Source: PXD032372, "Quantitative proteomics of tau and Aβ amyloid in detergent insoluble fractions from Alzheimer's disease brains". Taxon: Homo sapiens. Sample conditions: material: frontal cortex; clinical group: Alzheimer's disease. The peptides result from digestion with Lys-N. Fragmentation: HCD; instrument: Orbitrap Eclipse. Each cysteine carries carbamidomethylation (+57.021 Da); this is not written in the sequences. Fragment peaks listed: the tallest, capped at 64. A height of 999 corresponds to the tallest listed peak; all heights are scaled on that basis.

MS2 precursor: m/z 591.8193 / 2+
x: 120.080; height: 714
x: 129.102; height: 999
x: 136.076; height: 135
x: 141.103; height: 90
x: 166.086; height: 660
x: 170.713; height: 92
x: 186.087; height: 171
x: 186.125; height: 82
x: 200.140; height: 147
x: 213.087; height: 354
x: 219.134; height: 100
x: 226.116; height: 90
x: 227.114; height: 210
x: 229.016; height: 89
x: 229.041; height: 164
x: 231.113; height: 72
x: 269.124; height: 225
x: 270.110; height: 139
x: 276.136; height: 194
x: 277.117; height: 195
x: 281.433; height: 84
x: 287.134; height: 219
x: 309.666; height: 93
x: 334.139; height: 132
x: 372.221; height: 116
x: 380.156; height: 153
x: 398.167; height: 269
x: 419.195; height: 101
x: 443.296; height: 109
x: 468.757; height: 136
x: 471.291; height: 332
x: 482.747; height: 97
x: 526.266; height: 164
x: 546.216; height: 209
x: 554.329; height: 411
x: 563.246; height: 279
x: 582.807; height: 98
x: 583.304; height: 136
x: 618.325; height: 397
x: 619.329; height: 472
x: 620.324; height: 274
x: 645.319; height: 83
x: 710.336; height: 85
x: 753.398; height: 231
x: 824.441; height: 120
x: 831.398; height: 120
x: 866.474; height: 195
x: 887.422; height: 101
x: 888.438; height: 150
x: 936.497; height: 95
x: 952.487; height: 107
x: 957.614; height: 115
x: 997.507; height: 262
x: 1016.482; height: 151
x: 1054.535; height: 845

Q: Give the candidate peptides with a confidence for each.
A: KGMLARGSYSI (confidence 0.99)

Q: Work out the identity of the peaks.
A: 136.076 = Y immonium | 186.125 = b2 | 219.134 = y2 | 482.747 = b9++ | 526.266 = b10++ | 582.807 = precursor-H2O++ | 583.304 = precursor-NH3++ | 753.398 = y7 | 866.474 = y8 | 997.507 = y9 | 1054.535 = y10
Apparently also in the isolation window: KATAVM[Oxidation]PDGQF, charge 2, m/z 590.79; its peaks: 166.086 = y1 | 200.140 = b2 | 372.221 = b4 | 471.291 = b5 | 563.246 = y5 | 618.325 = b6